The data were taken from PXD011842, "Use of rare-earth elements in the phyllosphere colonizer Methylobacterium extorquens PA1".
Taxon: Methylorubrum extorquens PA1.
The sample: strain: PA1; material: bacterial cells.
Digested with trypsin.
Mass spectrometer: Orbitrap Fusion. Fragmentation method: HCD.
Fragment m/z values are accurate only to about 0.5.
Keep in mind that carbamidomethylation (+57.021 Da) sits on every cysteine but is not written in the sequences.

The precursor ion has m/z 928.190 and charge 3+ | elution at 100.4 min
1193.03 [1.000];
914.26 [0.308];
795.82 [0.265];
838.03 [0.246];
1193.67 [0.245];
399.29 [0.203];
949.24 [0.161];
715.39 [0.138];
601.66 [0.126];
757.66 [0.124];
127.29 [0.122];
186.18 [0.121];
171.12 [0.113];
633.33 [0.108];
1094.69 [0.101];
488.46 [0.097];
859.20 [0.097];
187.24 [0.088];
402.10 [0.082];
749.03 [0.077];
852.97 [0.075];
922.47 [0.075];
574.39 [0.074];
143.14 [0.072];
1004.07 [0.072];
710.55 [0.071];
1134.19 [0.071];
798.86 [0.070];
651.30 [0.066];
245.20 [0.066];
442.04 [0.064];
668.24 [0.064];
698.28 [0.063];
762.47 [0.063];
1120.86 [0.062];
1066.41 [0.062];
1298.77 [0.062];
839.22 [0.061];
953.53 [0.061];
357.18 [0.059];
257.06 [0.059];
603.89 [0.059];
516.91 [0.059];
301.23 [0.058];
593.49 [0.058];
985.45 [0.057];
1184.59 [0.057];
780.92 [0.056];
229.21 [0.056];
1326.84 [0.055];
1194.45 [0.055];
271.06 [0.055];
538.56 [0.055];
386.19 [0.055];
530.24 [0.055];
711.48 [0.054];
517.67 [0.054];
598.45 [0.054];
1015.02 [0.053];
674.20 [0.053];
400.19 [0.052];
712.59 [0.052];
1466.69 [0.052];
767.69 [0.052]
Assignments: no assignments
Candidate: unknown